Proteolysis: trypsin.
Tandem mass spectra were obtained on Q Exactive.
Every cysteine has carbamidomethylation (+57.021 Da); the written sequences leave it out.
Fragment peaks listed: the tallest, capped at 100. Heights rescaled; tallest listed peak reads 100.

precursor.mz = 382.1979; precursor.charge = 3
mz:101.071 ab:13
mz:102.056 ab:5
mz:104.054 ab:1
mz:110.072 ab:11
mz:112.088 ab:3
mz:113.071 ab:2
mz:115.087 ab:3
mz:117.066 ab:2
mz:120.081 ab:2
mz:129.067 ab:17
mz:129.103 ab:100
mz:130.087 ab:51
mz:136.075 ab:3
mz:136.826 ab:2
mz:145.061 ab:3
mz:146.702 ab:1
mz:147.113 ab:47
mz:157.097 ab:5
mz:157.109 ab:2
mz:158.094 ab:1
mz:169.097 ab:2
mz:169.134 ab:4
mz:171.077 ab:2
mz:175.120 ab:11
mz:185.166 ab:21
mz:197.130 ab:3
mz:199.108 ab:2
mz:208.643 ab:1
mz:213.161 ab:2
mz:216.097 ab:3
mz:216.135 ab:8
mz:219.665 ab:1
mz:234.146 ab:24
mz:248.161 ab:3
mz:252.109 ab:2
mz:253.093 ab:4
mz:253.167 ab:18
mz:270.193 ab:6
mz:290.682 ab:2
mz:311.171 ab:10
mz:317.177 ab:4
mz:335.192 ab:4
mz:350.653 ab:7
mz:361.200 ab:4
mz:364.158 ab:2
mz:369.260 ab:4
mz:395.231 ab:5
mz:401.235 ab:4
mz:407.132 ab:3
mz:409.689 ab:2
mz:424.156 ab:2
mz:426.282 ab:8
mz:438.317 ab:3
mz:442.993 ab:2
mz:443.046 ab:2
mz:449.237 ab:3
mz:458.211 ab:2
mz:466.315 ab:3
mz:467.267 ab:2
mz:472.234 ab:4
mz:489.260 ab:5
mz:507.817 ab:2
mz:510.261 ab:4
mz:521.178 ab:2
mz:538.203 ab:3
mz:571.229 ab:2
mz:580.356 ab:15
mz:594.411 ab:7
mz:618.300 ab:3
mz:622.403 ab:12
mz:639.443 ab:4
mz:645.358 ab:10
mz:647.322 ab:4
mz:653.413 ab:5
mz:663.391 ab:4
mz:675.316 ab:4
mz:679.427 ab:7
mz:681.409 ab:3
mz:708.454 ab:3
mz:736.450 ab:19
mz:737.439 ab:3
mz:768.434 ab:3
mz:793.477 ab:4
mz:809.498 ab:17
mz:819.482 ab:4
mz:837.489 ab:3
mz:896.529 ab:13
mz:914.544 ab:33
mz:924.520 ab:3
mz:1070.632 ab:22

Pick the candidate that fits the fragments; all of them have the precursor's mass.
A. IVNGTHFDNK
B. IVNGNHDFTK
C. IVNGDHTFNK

B fits best. For the b and y ions, the match counts are 3 for A, 7 for B and 3 for C.

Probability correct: 99%
Peak assignments:
m/z 110.072: Imm-H
m/z 120.081: Imm-F
m/z 129.103: y1-H2O
m/z 130.087: y1-NH3
m/z 147.113: y1
m/z 185.166: a2
m/z 213.161: b2
m/z 248.161: y2
m/z 395.231: y3
m/z 409.689: y7²⁺
m/z 424.156: internal-GNHD
m/z 510.261: y4
m/z 618.300: b6-NH3
m/z 647.322: y5
Further peaks fit a co-eluting peptide: AGVIRPVNTSK, charge 3, m/z 381.23; its peaks: b2 129.067, y2 234.146, y3 335.192, y4 449.237, y6 645.358, y8 914.544, y10 1070.632